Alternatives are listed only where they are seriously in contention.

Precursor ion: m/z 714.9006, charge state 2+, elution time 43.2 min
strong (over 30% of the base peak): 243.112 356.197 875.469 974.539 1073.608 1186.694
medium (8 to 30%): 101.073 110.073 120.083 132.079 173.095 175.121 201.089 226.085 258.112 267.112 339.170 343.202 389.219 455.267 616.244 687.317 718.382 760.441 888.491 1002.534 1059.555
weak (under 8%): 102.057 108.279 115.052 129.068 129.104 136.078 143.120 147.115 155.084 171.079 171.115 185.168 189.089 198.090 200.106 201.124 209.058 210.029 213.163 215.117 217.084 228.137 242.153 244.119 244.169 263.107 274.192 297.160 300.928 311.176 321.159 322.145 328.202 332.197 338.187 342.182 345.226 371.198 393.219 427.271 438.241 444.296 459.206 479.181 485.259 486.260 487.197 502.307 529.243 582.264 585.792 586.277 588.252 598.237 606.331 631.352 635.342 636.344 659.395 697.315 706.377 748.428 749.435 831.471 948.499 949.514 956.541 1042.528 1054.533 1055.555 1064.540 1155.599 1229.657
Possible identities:
1. NQLVVDTSQVAVR (near certain, 99%)
Mods: none
Calculated monoisotopic mass: 1427.7732 Da
Error: +9.4 ppm
Cleavages seen: 10 of 12
Precursor neutral mass: 1427.787 Da
Residues whose order the peaks leave open: N1-Q2, S8-Q9
Fragment matches: b2 243.112, y9 974.539, b3 356.197, y10 1073.608, y8 875.469, y11 1186.694, b2-17 226.085, y7 760.441, b4 455.267, b3-17 339.170, y1 175.121, imm. Q 101.073, int. DT 217.084, y3 345.226, int. VA-28 143.120, y6 659.395, y8^2+ 438.241, a3 328.202, int. VA 171.115, int. TS 189.089, y4 444.296, int. QV 228.137, int. LV 213.163, y4-17 427.271, int. QL 242.153, int. LV-28 185.168, b3-18 338.187, y2 274.192, a2 215.117, int. TS-18 171.079
Another precursor seems to contribute: AEGLGNGISELGGQK [z=2] - y1 147.115, b2 201.089, b3 258.112, y3 332.197, b4 371.198, y4 389.219, y5 502.307, y6 631.352, y7 718.382, y8 831.471, y9 888.491, y10 1002.534, y11 1059.555, y13 1229.657

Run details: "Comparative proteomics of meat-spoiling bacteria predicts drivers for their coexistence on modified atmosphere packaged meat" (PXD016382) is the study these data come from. Sample conditions: material: bacterial cells; medium: meat simulation medium; time: exponential growth phase. Digest: trypsin. The peptide ions were fragmented by HCD; the mass spectrometer was Q Exactive HF-X.